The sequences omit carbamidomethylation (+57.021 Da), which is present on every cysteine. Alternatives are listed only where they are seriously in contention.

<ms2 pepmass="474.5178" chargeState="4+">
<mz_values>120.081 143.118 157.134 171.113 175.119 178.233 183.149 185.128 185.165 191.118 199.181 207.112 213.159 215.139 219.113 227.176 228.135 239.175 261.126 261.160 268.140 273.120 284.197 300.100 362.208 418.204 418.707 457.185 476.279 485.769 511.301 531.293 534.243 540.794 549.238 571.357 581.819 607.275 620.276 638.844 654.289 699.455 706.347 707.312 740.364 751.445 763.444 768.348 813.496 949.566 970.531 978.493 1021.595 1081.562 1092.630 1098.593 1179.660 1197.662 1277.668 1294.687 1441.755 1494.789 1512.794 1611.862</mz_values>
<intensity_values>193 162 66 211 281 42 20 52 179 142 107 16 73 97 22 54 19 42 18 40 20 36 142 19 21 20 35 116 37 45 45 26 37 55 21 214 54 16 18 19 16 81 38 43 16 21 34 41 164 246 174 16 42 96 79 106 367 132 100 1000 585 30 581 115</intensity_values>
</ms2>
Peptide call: VALVAFN[Deamidated]SAAHNKPSLVR, 95%
Molecular formula: C85H139N25O24
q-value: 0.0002
From protein: Cullin-associated NEDD8-dissociated protein 1 (LOC113496611, A0A7E5VTL8)
Peak identities:
| m/z | ion |
|---|---|
| 175.119 | y1 |
| 571.357 | y5 |
| 699.455 | y6 |
| 813.496 | y7 |
| 1021.595 | y9 |
| 511.301 | y9(2+) |
| 1092.630 | y10 |
| 1179.660 | y11 |
| 1294.687 | y12 |
| 1441.755 | y13 |
| 1512.794 | y14 |
| 1611.862 | y15 |
| 171.113 | b2 |
| 284.197 | b3 |
| 581.819 | y11-NH3(2+) |
| 1277.668 | y12-NH3 |
| 638.844 | y12-H2O(2+) |
| 1494.789 | y14-H2O |
| 143.118 | a2 |
| 157.134 | internal AL-CO |
| 185.128 | internal AL |
| 185.165 | internal LV-CO |
| 191.118 | internal AF-CO |
| 213.159 | internal LV |
| 219.113 | internal AF |
| 120.081 | imm. F |

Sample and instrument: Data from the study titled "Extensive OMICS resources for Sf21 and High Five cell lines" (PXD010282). The study's record names Spodoptera frugiperda and Trichoplusia ni. Experimental condition: strain: High Five; material: cells; extract: tryptic peptides, high pH reversed-phase prefractionated; method: MaxQuant Andromeda peak list, HCD FTMS. The proteins underwent trypsin digestion. Processing: isotope clusters collapsed and converted to charge 1; other peaks left as measured.